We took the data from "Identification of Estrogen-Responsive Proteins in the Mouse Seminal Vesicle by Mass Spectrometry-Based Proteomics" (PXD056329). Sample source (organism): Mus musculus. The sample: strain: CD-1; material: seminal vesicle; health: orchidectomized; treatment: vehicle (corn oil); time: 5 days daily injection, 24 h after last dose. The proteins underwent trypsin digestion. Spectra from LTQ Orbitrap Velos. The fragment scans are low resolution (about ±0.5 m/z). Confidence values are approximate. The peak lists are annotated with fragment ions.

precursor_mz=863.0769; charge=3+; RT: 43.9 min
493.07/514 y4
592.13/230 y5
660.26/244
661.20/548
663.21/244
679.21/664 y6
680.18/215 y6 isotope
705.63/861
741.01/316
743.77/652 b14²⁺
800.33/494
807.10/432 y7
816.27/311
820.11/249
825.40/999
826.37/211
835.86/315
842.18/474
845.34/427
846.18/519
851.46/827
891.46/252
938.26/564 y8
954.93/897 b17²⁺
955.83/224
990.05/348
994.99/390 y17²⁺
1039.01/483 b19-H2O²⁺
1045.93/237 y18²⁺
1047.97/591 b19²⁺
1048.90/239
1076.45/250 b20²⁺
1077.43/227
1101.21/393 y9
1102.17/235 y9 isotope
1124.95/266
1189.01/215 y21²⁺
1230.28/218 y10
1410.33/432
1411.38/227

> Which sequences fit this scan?
LPEGTTPEKYLGAEYMQSVGNM(ox)R, 0.99